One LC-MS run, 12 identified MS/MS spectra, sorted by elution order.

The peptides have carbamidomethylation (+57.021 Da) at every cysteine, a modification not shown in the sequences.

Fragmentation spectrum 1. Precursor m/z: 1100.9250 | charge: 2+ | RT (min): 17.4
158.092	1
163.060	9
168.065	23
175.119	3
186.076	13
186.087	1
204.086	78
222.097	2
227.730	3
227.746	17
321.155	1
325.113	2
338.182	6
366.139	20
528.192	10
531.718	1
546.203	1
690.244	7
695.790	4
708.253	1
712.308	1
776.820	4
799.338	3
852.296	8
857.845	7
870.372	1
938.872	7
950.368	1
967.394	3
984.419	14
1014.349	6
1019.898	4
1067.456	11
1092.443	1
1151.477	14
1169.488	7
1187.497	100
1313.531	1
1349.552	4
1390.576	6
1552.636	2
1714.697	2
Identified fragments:
y(1) 175.119
y(2) 338.182
y(5) 712.308
y(6) 799.338
y(7) 870.372
b(2) 186.087
y(2)-NH3 321.155
a(2) 158.092
ox HexNAc-2H2O 168.065
ox HexNAc-H2O 186.076
ox HexNAc 204.086
ox HexHexNAc 366.139
ox Hex2HexNAc 528.192
Y2^2+ 695.790
Y3^2+ 776.820
Y4^2+ 857.845
Y5^2+ 938.872
Y0 984.419
Y1 1187.497
Y2 1390.576
Y3 1552.636
Y4 1714.697
Candidates:
1. N(+1216.42)ASNMEYR: 90%

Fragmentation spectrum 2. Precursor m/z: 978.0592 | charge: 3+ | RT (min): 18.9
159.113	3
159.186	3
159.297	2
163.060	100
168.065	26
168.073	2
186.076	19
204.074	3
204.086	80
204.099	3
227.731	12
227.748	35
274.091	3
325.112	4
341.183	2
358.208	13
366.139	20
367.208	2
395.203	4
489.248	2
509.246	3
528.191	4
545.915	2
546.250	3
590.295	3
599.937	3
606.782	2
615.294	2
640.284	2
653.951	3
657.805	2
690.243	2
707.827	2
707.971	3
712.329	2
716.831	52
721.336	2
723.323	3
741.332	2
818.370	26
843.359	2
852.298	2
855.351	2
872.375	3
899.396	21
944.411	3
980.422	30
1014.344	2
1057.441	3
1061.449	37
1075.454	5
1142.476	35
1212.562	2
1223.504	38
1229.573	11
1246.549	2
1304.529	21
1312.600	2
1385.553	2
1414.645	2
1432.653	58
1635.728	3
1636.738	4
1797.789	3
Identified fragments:
y(3) 358.208
y(4) 489.248
y(5) 590.295
y(6) 721.336
b(4) 395.203
b(5) 509.246
b(6) 640.284
b(7) 741.332
b(8) 872.375
y(3)-NH3 341.183
b(7)-H2O 723.323
b(8)-NH3 855.351
a(2) 159.113
a(4) 367.208
ox HexNAc-2H2O 168.065
ox HexNAc-H2O 186.076
ox HexNAc 204.086
ox HexHexNAc 366.139
ox Hex2HexNAc 528.191
Y2^3+ 545.915
Y3^3+ 599.937
Y0^2+ 615.294
Y4^3+ 653.951
Y5^3+ 707.971
Y1^2+ 716.831
Y3^2+ 899.396
Y4^2+ 980.422
Y5^2+ 1061.449
Y0 1229.573
Y1 1432.653
Y2 1635.728
Y3 1797.789
Y2^3+ isotope 546.250
Y2 isotope 1636.738
Candidates:
1. SVAHN(+1702.58)MTMPNK: 90%

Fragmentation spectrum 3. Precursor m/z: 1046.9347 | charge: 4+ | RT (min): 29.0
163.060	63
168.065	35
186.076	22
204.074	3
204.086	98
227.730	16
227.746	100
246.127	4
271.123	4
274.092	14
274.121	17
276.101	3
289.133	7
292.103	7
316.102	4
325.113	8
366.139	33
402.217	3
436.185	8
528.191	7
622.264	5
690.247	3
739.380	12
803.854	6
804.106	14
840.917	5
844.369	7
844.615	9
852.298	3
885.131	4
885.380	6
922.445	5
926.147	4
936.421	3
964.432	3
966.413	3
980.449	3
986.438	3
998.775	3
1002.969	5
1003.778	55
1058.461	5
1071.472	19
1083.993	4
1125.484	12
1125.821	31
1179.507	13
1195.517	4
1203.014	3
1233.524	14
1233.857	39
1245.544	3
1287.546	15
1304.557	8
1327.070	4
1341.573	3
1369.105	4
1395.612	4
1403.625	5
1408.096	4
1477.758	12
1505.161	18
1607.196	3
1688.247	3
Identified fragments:
y(3) 436.185
y(4) 622.264
y(20)^2+ 1203.014
b(2) 274.121
b(3) 402.217
b(21)^3+ 844.369
b(19)-H2O^2+ 1083.993
a(2) 246.127
ox HexNAc-2H2O 168.065
ox HexNAc-H2O 186.076
ox HexNAc 204.086
ox HexHexNAc 366.139
ox Hex2HexNAc 528.191
Y2^4+ 803.854
Y1^3+ 1003.778
Y2^3+ 1071.472
Y3^3+ 1125.484
Y4^3+ 1179.507
Y5^3+ 1233.524
Y0^2+ 1403.625
Y1^2+ 1505.161
int. CK 289.133
Y2^4+ isotope 804.106
Y3^3+ isotope 1125.821
Y5^3+ isotope 1233.857
Candidates:
1. ICKPESGECINCLHNTTGLWCEK with an N-glycan of about 1378 Da, composition not settled: 90%

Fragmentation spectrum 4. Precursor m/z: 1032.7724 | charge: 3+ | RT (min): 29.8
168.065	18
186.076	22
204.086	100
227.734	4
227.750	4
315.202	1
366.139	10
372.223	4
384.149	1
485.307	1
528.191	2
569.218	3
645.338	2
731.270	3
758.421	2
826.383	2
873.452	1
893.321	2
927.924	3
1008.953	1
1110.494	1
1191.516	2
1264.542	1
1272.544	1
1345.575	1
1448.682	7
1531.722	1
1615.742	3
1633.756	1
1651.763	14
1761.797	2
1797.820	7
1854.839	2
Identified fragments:
y(3) 315.202
y(4) 372.223
y(5) 485.307
y(6) 645.338
y(7) 758.421
y(8) 873.452
ox HexNAc-2H2O 168.065
ox HexNAc-H2O 186.076
ox HexNAc 204.086
ox HexHexNAc 366.139
ox Hex2HexNAc 528.191
Y1^2+ 826.383
Y2^2+ 927.924
Y3^2+ 1008.953
Y0 1448.682
Y1 1651.763
Y1+Fuc 1797.820
Y2 1854.839
Candidates:
1. N(+1647.61)STLCDLCIGPAK: 90%

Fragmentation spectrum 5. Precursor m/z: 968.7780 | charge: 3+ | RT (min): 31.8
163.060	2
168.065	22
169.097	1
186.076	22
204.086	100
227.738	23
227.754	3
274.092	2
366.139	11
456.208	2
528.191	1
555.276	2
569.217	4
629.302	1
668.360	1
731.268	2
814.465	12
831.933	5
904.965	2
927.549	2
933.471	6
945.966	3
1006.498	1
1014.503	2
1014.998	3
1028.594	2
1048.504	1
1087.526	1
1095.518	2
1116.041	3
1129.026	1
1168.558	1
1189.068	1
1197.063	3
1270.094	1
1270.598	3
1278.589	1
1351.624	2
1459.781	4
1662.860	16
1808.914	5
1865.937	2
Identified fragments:
y(8) 814.465
y(9) 927.549
y(10) 1028.594
b(2)-H2O 169.097
b(6)-NH3 629.302
ox HexNAc-2H2O 168.065
ox HexNAc-H2O 186.076
ox HexNAc 204.086
ox HexHexNAc 366.139
ox Hex2HexNAc 528.191
Y1^2+ 831.933
Y1+Fuc^2+ 904.965
Y2^2+ 933.471
Y2+Fuc^2+ 1006.498
Y3^2+ 1014.503
Y4^2+ 1095.518
Y0 1459.781
Y1 1662.860
Y1+Fuc 1808.914
Y2 1865.937
int. PASAE 456.208
int. PASAEV 555.276
Y3^2+ isotope 1014.998
Candidates:
1. VSN(+1444.53)MTLPASAEVLK: 90%

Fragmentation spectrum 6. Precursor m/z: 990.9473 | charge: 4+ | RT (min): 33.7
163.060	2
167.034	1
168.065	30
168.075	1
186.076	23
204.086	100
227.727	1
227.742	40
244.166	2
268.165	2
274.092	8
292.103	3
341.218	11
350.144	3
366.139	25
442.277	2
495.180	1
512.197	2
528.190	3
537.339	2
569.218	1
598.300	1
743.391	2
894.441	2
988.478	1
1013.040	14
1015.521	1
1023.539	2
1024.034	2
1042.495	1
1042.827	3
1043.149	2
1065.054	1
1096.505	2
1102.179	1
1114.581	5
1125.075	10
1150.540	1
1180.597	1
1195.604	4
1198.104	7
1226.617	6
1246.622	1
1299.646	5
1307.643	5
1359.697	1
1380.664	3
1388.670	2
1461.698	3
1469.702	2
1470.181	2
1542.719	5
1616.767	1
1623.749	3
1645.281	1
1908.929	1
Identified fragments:
y(2) 244.166
y(3) 341.218
y(5) 537.339
y(11) 1246.622
y(12) 1359.697
b(3)-H2O 268.165
ox HexNAc-2H2O 168.065
ox HexNAc-H2O 186.076
ox HexNAc 204.086
ox HexHexNAc 366.139
ox HexHexNAcFuc 512.197
ox Hex2HexNAc 528.190
Y0^2+ 1023.539
Y1^2+ 1125.075
Y1+Fuc^2+ 1198.104
Y2^2+ 1226.617
Y2+Fuc^2+ 1299.646
Y3^2+ 1307.643
Y4^2+ 1388.670
Y5^2+ 1469.702
Y0^2+ isotope 1024.034
Candidates:
1. VSVVNSTLAEAHWDPVPPK carrying about 1915 Da of N-glycan of unsettled composition: 90%

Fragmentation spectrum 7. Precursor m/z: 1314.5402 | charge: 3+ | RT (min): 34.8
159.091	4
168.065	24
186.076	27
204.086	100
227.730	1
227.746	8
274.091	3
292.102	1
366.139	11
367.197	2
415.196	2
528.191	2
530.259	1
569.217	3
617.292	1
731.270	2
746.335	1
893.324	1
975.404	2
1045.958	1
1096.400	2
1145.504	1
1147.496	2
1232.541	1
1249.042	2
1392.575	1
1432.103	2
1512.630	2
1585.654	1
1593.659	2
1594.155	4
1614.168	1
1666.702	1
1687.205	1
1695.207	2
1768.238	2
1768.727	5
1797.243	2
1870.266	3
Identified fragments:
y(3) 367.197
y(4) 530.259
y(5) 617.292
y(6) 746.335
y(8) 975.404
y(10) 1145.504
y(11) 1232.541
y(12) 1392.575
b(3) 415.196
ox HexNAc-2H2O 168.065
ox HexNAc-H2O 186.076
ox HexNAc 204.086
ox HexHexNAc 366.139
ox Hex2HexNAc 528.191
Y0^2+ 1045.958
Y1^2+ 1147.496
Y2^2+ 1249.042
imm. W 159.091
Candidates:
1. LDWLGNCSGLNDESYGYK carrying about 1851 Da of N-glycan of unsettled composition: 90%

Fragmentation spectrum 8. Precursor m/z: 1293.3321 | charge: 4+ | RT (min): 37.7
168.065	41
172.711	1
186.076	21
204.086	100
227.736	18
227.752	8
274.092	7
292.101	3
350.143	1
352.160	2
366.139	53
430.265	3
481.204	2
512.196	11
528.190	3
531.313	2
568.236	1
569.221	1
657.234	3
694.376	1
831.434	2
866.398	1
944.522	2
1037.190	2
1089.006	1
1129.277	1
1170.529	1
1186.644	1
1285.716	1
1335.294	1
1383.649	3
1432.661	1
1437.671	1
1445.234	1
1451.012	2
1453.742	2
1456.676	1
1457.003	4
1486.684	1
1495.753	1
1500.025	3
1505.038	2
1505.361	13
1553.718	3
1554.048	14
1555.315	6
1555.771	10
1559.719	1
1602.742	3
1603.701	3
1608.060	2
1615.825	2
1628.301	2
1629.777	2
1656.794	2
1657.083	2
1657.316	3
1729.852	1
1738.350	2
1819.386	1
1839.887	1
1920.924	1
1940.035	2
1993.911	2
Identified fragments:
y(4) 430.265
y(5) 531.313
y(6) 694.376
y(7) 831.434
y(8) 944.522
y(10) 1186.644
y(11) 1285.716
y(17) 1940.035
b(3) 352.160
b(4) 481.204
b(5) 568.236
b(8) 866.398
ox HexNAc-2H2O 168.065
ox HexNAc-H2O 186.076
ox HexNAc 204.086
ox NeuAc-H2O 274.092
ox NeuAc 292.101
ox HexHexNAc 366.139
ox HexHexNAcFuc 512.196
ox Hex2HexNAc 528.190
ox HexHexNAcNeuAc 657.234
Y1^3+ 1037.190
Y0^2+ 1453.742
Y1+Fuc^2+ 1628.301
Y2+Fuc^2+ 1729.852
Candidates:
1. VDHESLN(+2262.81)ATPQVAMQVLEIHYTPSVK at M+1: 90%

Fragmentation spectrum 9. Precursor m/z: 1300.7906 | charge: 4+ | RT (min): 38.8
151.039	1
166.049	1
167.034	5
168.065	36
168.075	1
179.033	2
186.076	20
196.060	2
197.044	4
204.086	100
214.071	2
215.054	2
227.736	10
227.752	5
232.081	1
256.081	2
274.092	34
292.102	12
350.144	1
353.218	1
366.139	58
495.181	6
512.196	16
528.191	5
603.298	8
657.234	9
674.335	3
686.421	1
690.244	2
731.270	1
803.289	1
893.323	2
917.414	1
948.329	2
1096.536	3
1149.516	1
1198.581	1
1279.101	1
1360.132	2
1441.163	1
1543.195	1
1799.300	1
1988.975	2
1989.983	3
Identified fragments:
y(5) 603.298
y(6) 674.335
y(8) 917.414
y(10) 1149.516
b(4)-H2O 353.218
ox HexNAc-2H2O 168.065
ox HexNAc-H2O 186.076
ox HexNAc 204.086
ox NeuAc-H2O 274.092
ox NeuAc 292.102
ox HexHexNAc 366.139
ox HexHexNAcFuc 512.196
ox Hex2HexNAc 528.191
ox HexHexNAcNeuAc 657.234
Y1^2+ 1096.536
Y3^2+ 1279.101
Y4^2+ 1360.132
Y5^2+ 1441.163
Y0 1988.975
Y0 isotope 1989.983
Candidates:
1. AVISLLN(+3210.14)ETMNEAPEETK at M+1: 90%

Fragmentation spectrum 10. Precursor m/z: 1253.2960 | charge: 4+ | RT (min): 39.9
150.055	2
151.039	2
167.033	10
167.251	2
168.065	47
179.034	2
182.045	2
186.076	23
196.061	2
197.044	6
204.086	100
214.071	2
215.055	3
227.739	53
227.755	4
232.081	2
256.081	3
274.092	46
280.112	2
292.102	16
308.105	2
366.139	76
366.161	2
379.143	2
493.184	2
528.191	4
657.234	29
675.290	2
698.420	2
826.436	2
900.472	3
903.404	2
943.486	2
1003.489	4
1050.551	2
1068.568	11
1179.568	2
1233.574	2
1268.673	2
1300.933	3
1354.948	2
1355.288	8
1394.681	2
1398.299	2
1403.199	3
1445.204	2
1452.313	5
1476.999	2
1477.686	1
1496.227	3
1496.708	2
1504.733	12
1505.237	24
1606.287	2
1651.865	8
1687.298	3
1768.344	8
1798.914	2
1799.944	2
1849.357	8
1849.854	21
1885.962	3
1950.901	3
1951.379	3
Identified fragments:
y(6) 698.420
y(8) 900.472
y(10) 1068.568
y(12) 1268.673
y(16) 1651.865
y(16)^2+ 826.436
y(17) 1798.914
y(18) 1885.962
y(18)^2+ 943.486
b(2) 308.105
b(3) 379.143
b(4) 493.184
y(10)-H2O 1050.551
b(6)-H2O 675.290
b(8)-NH3 903.404
b(11)-H2O 1233.574
a(2) 280.112
ox HexNAc-2H2O 168.065
ox HexNAc-H2O 186.076
ox HexNAc 204.086
ox NeuAc-H2O 274.092
ox NeuAc 292.102
ox HexHexNAc 366.139
ox Hex2HexNAc 528.191
ox HexHexNAcNeuAc 657.234
Y1^3+ 1003.489
Y0^2+ 1403.199
Y1^2+ 1504.733
Y2^2+ 1606.287
Y3^2+ 1687.298
Y4^2+ 1768.344
Y5^2+ 1849.357
Y1^2+ isotope 1505.237
Y5^2+ isotope 1849.854
Candidates:
1. CFANTVN(+2204.77)LSFPSAQSLPASDTHLTVK: 90%

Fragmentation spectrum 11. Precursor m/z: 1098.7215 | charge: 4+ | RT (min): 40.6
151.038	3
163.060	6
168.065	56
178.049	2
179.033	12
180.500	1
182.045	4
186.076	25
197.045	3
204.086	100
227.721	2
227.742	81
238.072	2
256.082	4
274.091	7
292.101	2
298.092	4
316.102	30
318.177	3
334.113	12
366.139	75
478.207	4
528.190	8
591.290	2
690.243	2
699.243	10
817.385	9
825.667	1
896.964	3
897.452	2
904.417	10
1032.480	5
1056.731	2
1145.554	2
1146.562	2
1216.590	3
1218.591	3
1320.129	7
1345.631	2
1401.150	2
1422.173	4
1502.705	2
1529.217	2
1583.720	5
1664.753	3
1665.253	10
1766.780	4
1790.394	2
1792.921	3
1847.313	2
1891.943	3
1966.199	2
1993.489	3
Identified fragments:
y(3) 318.177
y(4) 478.207
y(5) 591.290
y(7) 817.385
y(8) 904.417
y(9) 1032.480
y(10) 1145.554
y(11) 1216.590
y(12) 1345.631
ox HexNAc-2H2O 168.065
ox HexNAc-H2O 186.076
ox HexNAc 204.086
ox NeuAc-H2O 274.091
ox NeuAc 292.101
ox HexHexNAc 366.139
ox Hex2HexNAc 528.190
Y0^2+ 1218.591
Y1^2+ 1320.129
Y3^2+ 1502.705
Y4^2+ 1583.720
Y5^2+ 1664.753
y(10) isotope 1146.562
Y5^2+ isotope 1665.253
Candidates:
1. SLGEVN(+1954.70)FTATAEALQSPELCGNK at M+1: 90%

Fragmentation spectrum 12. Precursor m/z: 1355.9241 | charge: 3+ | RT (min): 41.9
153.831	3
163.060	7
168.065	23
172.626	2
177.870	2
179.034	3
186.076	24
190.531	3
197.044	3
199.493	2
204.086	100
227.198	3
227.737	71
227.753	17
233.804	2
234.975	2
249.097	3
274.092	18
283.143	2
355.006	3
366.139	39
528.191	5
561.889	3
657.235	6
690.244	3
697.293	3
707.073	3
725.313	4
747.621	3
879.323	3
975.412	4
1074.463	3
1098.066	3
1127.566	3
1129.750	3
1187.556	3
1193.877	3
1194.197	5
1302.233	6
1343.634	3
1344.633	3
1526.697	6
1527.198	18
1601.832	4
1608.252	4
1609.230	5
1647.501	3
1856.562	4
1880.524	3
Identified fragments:
y(6) 725.313
y(8) 975.412
y(9) 1074.463
y(10) 1187.556
y(12) 1343.634
b(2)-H2O 249.097
ox HexNAc-2H2O 168.065
ox HexNAc-H2O 186.076
ox HexNAc 204.086
ox HexHexNAc 366.139
ox Hex2HexNAc 528.191
Y4^3+ 1193.877
Y1^2+ 1526.697
y(12) isotope 1344.633
Y1^2+ isotope 1527.198
Candidates:
1. EHYLSGVN(+1216.42)ESGSVFGVIVSYSNFDDK: 90%

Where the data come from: Proteins were proteolysed with trypsin. Acquired with HCD fragmentation.